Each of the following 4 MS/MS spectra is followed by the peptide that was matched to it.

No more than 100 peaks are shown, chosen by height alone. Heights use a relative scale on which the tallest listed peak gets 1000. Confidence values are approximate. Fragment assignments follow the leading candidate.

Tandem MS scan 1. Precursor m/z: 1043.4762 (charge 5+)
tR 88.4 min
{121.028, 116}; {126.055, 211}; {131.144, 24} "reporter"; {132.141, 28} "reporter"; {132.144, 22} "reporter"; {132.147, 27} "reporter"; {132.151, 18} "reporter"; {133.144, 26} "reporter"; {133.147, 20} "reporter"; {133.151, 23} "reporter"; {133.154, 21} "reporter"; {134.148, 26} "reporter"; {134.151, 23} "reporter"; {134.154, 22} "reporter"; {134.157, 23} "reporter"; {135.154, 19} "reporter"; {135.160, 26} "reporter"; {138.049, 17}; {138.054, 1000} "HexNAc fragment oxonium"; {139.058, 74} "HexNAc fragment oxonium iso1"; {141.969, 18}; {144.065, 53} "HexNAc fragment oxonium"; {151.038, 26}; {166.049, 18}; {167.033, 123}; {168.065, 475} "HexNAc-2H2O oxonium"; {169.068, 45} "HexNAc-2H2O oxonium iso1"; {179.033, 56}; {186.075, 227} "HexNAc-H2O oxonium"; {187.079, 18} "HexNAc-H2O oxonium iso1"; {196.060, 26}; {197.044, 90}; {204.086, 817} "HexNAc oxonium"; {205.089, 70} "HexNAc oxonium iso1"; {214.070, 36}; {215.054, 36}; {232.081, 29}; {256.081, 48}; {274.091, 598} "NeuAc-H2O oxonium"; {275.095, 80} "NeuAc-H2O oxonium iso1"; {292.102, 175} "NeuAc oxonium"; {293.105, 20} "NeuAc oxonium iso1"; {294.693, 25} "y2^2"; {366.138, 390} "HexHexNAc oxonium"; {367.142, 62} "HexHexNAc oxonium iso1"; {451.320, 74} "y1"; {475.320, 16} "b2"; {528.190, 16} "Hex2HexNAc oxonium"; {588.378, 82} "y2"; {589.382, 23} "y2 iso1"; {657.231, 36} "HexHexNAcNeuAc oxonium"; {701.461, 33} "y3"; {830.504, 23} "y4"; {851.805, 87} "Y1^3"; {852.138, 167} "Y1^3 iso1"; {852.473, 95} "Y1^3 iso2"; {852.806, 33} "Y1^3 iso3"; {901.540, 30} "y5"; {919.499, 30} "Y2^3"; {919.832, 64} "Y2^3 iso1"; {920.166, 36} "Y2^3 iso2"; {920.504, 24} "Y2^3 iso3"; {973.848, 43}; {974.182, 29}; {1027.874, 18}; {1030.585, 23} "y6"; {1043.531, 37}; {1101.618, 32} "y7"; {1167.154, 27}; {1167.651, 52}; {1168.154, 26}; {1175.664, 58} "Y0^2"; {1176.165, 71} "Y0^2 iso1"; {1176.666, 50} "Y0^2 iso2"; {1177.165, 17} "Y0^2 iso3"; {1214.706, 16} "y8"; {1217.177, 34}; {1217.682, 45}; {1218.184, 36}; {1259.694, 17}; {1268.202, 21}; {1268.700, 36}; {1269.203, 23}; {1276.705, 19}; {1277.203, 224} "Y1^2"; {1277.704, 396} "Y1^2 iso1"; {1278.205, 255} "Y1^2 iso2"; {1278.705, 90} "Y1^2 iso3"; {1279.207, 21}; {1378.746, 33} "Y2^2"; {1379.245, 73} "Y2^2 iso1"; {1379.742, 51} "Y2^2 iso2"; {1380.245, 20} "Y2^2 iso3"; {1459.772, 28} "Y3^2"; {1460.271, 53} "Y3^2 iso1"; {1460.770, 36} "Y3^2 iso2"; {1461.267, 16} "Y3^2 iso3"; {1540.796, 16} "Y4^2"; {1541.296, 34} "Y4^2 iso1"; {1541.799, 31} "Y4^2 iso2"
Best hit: [TMTpro]-GLGFN[Glycan:HexNAc5Hex6NeuAc3]LTELAEAEIHK[TMTpro] isolated at M+2 (fairly high)

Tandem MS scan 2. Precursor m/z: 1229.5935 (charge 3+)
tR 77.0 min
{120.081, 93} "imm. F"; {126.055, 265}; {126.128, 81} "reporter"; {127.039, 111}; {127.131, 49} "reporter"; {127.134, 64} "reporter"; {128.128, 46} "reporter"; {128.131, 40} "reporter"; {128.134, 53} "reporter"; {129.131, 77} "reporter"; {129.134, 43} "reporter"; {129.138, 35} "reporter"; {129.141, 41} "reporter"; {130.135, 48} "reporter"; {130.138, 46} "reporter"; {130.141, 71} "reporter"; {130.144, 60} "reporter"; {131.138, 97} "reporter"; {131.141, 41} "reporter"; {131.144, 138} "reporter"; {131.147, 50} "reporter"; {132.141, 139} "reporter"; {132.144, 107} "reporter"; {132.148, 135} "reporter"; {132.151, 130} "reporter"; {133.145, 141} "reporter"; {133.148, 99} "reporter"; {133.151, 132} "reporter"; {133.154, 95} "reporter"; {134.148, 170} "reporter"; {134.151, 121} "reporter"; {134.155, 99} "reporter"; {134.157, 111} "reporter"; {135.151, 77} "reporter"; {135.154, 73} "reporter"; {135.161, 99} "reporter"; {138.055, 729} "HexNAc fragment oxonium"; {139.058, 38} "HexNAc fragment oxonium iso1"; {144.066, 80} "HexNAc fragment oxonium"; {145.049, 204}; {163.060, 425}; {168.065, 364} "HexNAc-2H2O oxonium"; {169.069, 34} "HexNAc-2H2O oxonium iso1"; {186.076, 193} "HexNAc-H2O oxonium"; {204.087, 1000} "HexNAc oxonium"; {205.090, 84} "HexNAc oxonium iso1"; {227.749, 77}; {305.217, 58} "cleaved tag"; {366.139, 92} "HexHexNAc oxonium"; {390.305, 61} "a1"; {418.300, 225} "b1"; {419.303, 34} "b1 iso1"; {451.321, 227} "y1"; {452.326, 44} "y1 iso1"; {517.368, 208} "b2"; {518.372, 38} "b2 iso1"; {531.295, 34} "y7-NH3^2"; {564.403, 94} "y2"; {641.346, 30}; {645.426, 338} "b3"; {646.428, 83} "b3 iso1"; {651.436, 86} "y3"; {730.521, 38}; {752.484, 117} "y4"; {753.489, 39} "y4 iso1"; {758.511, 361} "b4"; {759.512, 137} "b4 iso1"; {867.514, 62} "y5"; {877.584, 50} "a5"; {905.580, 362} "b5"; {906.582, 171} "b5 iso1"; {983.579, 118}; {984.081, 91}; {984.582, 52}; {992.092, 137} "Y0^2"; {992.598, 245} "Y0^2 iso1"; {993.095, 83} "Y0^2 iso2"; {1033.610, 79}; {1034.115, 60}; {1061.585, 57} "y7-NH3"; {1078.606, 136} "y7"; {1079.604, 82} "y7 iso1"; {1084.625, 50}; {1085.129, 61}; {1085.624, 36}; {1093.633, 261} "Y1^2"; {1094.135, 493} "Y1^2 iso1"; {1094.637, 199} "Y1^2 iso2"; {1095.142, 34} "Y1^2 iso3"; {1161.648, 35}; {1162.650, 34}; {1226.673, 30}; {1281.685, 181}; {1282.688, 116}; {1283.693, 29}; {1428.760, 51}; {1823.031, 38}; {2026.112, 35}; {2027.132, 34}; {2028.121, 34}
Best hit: [TMTpro]-LVQLFPN[Glycan:HexNAc2Hex8]DTSLK[TMTpro] isolated at M+1 (fairly high)

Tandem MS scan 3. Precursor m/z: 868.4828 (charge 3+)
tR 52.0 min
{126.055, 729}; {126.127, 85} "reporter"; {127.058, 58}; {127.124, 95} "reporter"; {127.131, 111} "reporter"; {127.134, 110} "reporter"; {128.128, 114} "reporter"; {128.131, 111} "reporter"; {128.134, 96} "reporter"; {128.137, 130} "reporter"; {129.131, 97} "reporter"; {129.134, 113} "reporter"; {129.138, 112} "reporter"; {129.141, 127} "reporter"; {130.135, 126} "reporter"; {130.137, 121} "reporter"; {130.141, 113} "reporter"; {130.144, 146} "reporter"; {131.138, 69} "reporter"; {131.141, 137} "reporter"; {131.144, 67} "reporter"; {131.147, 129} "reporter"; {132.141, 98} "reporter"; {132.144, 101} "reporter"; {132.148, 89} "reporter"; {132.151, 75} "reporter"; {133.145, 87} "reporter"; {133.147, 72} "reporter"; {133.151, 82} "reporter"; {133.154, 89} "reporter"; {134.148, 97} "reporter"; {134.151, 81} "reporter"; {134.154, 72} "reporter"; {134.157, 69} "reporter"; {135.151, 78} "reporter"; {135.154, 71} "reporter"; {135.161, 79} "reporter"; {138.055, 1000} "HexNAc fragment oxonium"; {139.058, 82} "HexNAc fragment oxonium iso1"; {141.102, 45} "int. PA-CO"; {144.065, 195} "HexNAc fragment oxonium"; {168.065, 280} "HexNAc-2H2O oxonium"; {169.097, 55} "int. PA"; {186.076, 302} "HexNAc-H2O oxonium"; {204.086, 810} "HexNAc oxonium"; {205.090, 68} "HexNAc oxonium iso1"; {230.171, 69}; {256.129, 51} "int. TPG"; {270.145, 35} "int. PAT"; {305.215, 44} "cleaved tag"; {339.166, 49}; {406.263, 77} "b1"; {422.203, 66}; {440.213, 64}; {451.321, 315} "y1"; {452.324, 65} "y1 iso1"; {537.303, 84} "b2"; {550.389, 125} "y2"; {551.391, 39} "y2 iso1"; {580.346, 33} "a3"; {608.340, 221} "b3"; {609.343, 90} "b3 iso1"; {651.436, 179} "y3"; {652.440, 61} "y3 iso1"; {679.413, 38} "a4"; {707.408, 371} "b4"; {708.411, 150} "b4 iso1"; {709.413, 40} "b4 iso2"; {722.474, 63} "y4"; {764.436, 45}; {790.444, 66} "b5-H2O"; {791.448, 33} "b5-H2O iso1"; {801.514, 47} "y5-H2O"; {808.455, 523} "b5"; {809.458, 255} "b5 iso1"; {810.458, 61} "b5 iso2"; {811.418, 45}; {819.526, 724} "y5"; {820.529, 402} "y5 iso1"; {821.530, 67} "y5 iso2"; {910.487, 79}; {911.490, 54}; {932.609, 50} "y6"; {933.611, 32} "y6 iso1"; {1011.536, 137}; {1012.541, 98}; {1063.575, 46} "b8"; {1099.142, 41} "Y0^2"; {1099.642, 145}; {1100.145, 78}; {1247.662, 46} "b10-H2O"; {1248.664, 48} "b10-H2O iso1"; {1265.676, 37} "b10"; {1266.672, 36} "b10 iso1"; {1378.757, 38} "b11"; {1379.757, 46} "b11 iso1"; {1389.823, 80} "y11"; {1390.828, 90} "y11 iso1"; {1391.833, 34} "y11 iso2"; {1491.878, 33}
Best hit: [TMTpro]-TMAVTPGTTTLPATVK[TMTpro] plus O-linked sugar of composition HexNAc2 (+406.159 Da), site not determined (fairly high)

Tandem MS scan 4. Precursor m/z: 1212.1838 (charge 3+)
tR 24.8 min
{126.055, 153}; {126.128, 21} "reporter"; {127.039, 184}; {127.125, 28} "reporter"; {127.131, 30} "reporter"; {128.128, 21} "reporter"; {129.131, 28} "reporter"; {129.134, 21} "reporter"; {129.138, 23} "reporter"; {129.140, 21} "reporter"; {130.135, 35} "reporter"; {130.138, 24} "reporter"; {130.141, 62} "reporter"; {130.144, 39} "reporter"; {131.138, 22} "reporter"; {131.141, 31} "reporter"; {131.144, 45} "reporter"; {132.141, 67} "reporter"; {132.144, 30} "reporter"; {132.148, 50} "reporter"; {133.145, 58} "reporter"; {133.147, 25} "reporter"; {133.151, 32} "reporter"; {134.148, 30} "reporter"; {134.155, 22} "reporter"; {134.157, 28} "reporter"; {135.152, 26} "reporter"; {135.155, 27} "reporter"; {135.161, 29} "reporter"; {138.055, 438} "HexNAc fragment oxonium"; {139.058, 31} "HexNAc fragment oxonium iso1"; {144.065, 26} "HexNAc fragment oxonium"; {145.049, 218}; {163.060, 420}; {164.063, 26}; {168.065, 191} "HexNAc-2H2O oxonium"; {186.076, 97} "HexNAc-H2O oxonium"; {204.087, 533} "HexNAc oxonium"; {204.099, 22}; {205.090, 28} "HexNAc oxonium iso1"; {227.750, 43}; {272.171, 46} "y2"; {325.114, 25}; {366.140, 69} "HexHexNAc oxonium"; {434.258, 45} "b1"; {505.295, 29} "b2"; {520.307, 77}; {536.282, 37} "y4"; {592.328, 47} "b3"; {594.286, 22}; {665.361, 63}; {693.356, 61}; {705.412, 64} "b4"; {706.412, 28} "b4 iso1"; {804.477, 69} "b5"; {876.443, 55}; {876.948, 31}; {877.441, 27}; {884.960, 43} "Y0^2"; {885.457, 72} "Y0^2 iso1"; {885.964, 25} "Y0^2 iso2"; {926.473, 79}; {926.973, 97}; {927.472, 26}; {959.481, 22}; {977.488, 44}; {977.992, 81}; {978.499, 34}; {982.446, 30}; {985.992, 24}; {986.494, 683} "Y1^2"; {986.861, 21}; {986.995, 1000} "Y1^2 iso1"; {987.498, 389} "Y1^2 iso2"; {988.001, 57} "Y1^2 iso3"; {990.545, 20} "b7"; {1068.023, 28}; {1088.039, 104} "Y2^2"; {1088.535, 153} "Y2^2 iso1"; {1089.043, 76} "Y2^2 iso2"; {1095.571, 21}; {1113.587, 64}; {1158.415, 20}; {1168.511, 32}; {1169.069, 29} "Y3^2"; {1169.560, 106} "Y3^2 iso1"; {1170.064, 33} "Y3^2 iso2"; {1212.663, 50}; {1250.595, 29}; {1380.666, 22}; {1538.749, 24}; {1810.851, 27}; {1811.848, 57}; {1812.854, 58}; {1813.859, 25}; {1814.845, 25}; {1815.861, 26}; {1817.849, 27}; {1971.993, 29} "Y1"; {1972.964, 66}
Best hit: [TMTpro]-EASIVGEN[Glycan:HexNAc2Hex9]ETYPR isolated at M+1 (fairly high)

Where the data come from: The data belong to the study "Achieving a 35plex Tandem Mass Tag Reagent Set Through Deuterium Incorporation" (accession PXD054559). Species of origin: Homo sapiens. The study extends TMTpro isobaric tagging to a 35-plex set by adding deuterium-containing reporter variants, normalising non-deuterated and deuterated channels as separate sub-plexes joined by a bridge channel. The approach was applied to compare protein expression between human cell lines and to a cysteine chemoproteomics experiment for compounds binding Pin1 cysteine-113. The proteins had been digested by trypsin. Acquired with HCD fragmentation.